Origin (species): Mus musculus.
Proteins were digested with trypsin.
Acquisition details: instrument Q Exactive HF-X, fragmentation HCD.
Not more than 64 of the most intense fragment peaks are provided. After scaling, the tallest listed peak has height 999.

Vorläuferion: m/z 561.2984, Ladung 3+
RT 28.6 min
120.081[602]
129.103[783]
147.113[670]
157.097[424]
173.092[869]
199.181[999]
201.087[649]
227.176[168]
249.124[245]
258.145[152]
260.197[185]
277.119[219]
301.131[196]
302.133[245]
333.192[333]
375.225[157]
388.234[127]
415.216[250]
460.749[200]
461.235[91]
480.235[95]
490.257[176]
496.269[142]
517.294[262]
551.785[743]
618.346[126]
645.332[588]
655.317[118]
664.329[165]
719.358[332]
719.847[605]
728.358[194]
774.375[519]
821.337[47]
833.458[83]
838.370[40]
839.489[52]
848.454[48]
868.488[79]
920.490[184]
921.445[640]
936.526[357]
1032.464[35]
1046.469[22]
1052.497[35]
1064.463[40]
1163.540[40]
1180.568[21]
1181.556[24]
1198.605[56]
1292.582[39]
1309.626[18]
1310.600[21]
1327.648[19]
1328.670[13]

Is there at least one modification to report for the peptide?
No, there is none to report.

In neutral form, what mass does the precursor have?
Mass (neutral) 1680.873 Da, computed as (m/z − 1.00728) × 3.

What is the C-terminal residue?
K = lysine.

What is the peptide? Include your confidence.
LIQESDQHLKDVEK
Match probability: 0.99
Runners-up: nothing close

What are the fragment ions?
[(129.103, "y(1)-H2O"), (147.113, "y(1)"), (199.181, "a(2)"), (227.176, "b(2)"), (258.145, "y(2)-H2O"), (375.225, "y(3)"), (490.257, "y(4)"), (618.346, "y(5)"), (645.332, "b(11)-H2O^2"), (655.317, "y(11)-H2O^2"), (664.329, "y(11)^2"), (719.358, "y(12)-H2O^2"), (719.847, "y(12)-NH3^2"), (728.358, "y(12)^2"), (868.488, "y(7)"), (1198.605, "y(10)"), (1327.648, "y(11)")]

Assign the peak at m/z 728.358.
m/z 728.358 is due to y(12)^2, that is, the last 12 residues (QESDQHLKDVEK), charge 2+.

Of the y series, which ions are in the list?
y1, y3, y4, y5, y7, y10, y11 and y12.

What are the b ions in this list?
b2.